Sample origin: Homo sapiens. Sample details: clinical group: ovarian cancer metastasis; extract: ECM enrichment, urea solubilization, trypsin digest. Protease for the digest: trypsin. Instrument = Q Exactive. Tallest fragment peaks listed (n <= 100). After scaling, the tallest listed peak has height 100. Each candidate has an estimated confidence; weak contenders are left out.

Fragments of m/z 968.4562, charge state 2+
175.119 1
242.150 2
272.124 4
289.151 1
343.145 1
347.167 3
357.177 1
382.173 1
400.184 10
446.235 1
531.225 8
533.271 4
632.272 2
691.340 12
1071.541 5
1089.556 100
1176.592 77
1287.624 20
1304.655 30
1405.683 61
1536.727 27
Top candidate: (+43.01)-DIQMTQSPSTLSASVGDR - 75%
Peak labels: 1089.556 is y11 | 1176.592 is y12 | 1405.683 is y14 | 1304.655 is y13 | 1536.727 is y15 | 1287.624 is y13-NH3 | 691.340 is y7 | 400.184 is b3 | 531.225 is b4 | 1071.541 is y11-H2O | 533.271 is y5 | 272.124 is b2 | 347.167 is y3 | 242.150 is int(IQ) | 632.272 is b5 | 175.119 is y1 | 382.173 is b3-H2O | 446.235 is y4